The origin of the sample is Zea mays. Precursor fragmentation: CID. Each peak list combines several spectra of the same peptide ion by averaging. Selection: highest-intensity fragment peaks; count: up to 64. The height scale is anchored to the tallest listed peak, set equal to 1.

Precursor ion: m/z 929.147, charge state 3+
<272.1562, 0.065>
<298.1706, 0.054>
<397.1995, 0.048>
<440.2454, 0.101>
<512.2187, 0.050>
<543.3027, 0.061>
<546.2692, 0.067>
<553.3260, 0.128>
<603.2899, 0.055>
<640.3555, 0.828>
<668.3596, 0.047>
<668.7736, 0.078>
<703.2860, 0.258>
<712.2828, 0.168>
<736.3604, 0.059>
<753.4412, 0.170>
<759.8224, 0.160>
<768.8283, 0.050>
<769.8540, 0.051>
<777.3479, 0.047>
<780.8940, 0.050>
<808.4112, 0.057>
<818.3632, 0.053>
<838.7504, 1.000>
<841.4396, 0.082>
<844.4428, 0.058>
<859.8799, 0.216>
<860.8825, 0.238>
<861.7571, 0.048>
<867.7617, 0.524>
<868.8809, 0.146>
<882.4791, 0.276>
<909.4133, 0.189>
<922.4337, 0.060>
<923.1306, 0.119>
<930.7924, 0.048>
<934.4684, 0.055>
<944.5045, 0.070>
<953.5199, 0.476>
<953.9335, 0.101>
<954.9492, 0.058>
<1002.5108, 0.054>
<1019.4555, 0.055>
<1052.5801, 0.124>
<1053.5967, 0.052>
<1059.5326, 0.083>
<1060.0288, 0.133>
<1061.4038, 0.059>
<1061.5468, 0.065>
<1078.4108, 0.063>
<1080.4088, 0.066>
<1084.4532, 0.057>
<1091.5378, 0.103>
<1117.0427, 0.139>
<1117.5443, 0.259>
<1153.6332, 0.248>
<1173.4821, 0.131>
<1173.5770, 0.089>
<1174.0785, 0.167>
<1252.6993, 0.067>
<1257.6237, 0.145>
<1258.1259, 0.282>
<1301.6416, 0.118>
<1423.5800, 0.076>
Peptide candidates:
  ALSPALDDDSIQEILISYHNATLSAK	90%
Modified residues: none
Intensity explained: 49%
Backbone bonds with an ion: 9 of 25
Fragment annotation:
- b3, 272.1562
- b5, 440.2454
- y10^2+, 546.2692
- b6, 553.3260
- a7, 640.3555
- b7, 668.3596
- y23^3+, 838.7504
- y8, 841.4396
- y15^2+, 844.4428
- y24^3+, 867.7617
- precursor-H2O^3+, 923.1306
- y17^2+, 944.5045
- y19^2+, 1059.5326
- y19^2+ isotope, 1060.0288
- y10, 1091.5378
- y20^2+, 1117.0427
- y20^2+ isotope, 1117.5443
- y21^2+, 1173.5770
- y21^2+ isotope, 1174.0785
- y23^2+, 1257.6237
- y23^2+ isotope, 1258.1259